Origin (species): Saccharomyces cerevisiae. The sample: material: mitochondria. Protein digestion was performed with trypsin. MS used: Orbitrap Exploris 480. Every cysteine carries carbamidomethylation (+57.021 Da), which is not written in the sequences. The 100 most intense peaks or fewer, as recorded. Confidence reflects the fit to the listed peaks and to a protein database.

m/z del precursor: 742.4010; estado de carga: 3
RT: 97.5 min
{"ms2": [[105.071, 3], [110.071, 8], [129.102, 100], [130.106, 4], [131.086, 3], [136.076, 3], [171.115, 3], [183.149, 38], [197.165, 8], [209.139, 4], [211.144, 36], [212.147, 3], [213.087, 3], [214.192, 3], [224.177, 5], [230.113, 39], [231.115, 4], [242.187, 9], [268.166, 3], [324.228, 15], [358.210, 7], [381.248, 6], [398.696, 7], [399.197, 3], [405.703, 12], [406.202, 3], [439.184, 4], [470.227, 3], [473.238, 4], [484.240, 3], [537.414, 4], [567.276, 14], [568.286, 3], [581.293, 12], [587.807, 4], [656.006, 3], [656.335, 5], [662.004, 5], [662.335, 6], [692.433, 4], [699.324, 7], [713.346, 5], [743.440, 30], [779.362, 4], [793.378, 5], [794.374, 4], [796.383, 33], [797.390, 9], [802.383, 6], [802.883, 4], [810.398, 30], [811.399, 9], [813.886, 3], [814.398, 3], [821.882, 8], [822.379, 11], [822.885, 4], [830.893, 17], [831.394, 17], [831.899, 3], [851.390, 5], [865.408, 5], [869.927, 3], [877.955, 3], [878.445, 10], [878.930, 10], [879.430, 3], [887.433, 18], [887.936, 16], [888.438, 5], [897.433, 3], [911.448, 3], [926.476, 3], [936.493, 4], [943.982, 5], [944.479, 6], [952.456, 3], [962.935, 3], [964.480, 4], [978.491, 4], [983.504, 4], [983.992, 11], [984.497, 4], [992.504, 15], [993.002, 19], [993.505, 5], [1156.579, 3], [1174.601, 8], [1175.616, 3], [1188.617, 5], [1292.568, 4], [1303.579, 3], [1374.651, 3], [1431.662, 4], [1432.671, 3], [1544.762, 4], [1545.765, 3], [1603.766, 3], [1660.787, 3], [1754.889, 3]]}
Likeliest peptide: KIPLLGPTLEDHTPPE[+14.0157]DKPN
Confidence: low, 40%
Alternatives: KIPLLGPTLE[+14.0157]DHTPPEDKPN, very low, 20%; KIPLLGPTLEDHTPPED[+14.0157]KPN, very low, 15%; KIPLLGPTLED[+14.0157]HTPPEDKPN, very low, 10%; something unlisted, very low, 15%
The peaks do not settle the modification site.
From protein: Cytochrome b-c1 complex subunit 10, mitochondrial (QCR10, P37299)
Peak annotations (first sequence):
imm(H)	110.071
y(2)-NH3	213.087
a(2)	214.192
b(2)-H2O	224.177
y(2)	230.113
y(2) isotope	231.115
b(2)	242.187
int LGP	268.166
int IPL	324.228
y(3)	358.210
int PLLG	381.248
y(7)^2	405.703
y(7)^2 isotope	406.202
y(4)	473.238
int PE[+14.0157]DK	484.240
int PPE[+14.0157]DK	581.293
y(18)^3	662.004
y(18)^3 isotope	662.335
y(6)	713.346
y(7)-NH3	793.378
y(7)-NH3 isotope	794.374
y(14)^2	802.383
y(14)^2 isotope	802.883
y(7)	810.398
y(7) isotope	811.399
y(15)-H2O^2	821.882
y(15)-NH3^2	822.379
y(15)-NH3^2 isotope	822.885
y(15)^2	830.893
y(15)^2 isotope	831.394
y(15)^2 2nd isotope	831.899
y(16)-H2O^2	878.445
y(16)-NH3^2	878.930
y(16)-NH3^2 isotope	879.430
y(16)^2	887.433
y(16)^2 isotope	887.936
y(16)^2 2nd isotope	888.438
y(8)	911.448
y(17)^2	943.982
y(17)^2 isotope	944.479
y(18)-H2O^2	983.504
y(18)-NH3^2	983.992
y(18)-NH3^2 isotope	984.497
y(18)^2	992.504
y(18)^2 isotope	993.002
y(18)^2 2nd isotope	993.505
y(11)	1292.568
y(14)	1603.766
y(15)	1660.787